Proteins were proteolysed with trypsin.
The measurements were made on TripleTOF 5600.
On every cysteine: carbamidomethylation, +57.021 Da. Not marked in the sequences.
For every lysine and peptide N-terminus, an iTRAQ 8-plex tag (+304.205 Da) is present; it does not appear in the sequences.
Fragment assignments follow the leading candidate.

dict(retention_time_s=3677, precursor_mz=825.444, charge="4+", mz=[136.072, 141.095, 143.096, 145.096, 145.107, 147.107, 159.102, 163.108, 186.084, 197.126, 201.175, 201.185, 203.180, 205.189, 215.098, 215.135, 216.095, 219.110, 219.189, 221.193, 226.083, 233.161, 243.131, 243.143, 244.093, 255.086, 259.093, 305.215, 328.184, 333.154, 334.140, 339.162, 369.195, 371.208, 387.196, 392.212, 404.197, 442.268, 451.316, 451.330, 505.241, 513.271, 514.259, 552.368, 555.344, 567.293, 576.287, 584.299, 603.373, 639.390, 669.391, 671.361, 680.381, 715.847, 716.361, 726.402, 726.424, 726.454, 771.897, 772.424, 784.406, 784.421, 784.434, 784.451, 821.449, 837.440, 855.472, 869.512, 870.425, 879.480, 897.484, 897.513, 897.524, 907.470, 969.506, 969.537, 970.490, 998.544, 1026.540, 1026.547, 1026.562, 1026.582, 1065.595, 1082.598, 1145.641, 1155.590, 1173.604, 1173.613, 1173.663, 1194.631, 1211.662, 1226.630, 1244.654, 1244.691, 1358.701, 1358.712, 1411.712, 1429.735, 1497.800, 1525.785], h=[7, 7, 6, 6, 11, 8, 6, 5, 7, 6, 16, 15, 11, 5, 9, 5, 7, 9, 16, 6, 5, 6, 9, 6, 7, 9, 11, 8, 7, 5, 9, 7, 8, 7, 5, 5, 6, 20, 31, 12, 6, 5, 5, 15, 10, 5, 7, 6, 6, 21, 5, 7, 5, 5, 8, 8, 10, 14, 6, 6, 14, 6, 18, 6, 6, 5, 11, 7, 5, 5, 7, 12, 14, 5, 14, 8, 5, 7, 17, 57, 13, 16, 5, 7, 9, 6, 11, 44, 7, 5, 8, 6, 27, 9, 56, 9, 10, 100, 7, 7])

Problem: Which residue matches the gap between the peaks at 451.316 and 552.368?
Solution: The residue mass of threonine (T) is 101.048, which matches the gap of 101.052.

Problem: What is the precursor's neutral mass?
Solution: Multiplying (m/z − 1.00728) by 4 gives a neutral mass of 3297.747 Da.

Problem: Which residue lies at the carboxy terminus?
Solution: That is lysine (K).

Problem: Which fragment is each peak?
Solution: {"216.095": "NE-CO internal", "219.110": "FA internal", "226.083": "NE-H2O internal", "243.131": "LE internal", "244.093": "NE internal", "328.184": "LVD internal", "333.154": "FAN internal", "334.140": "DAF internal", "442.268": "b1", "451.316": "y1", "552.368": "y2", "639.390": "y3", "669.391": "b3", "726.424": "y4", "784.421": "b4", "821.449": "b12 2+", "855.472": "y5", "869.512": "a5", "897.513": "b5", "969.506": "y6", "1026.547": "b6", "1082.598": "y7", "1155.590": "b7-H2O", "1173.613": "b7", "1194.631": "y8-NH3", "1211.662": "y8", "1226.630": "b8-H2O", "1244.654": "b8", "1358.701": "b9", "1411.712": "b10-H2O", "1429.735": "b10", "1525.785": "b11-NH3"}

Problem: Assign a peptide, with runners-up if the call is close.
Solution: HINDLEFANALVDAFLEINESSTK
Confidence: secure

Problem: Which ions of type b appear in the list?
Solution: b1, b3, b4, b5, b6, b7, b8, b9, b10 and b12.